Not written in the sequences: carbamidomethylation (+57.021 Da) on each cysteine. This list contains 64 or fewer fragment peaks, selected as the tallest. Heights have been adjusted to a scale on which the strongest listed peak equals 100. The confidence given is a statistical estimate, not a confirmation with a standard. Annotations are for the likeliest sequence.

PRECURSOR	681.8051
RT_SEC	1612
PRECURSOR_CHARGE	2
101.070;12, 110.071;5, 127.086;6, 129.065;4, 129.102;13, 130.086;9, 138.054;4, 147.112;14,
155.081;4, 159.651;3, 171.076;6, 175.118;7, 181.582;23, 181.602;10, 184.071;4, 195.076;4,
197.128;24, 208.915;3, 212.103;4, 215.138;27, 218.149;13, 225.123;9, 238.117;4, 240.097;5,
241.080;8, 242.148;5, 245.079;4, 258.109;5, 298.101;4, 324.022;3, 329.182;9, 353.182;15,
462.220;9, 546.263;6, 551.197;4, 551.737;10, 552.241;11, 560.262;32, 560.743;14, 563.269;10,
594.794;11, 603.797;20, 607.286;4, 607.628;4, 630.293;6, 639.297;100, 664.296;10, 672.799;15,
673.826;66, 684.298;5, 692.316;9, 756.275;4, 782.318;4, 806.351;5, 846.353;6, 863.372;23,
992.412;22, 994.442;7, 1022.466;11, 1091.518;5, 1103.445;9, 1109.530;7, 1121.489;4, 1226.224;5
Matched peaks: 147.112 is y1, 218.149 is y2, 462.220 is y4, 563.269 is y5, 692.316 is y6, 806.351 is y7, 863.372 is y8, 992.412 is y9, 560.743 is y10++, 129.102 is y1-H2O, 130.086 is y1-NH3, 329.182 is y3-H2O, 846.353 is y8-NH3, 1103.445 is y10-NH3, 551.737 is y10-H2O++, 225.123 is b2-H2O, 353.182 is b3-H2O, 782.318 is b7-H2O, 215.138 is a2, 672.799 is prec-H2O++, 101.070 is Q immonium, 552.241 is y10-H2O++ isotope
Putative peptide: ELQEGNETDEAK [99%]
Modifications: none | Monoisotopic mass: 1361.5947 Da | Share of listed intensity explained: 37% | Bonds covered: 9 of 11 | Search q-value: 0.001 | Protein: Sodium channel protein type 7 subunit alpha (SCN7A, Q01118) | Residues: 421-432 | Species: Homo sapiens

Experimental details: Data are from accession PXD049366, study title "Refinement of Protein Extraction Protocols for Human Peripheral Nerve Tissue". The sample was sourced from Homo sapiens. Methods study comparing protein extraction protocols for fresh-frozen human sural nerve tissue: 8 M urea versus RIPA buffer, homogenised by Bioruptor sonication or Bullet Blender, plus a combined RIPA-then-urea Bullet Blender protocol. The combined protocol was also applied to different tissue amounts (0.6 to 10 mg) from the same nerve to find the minimum input giving consistent protein identification. The proteins underwent trypsin digestion. MS instrument: Orbitrap Eclipse | fragmentation: HCD.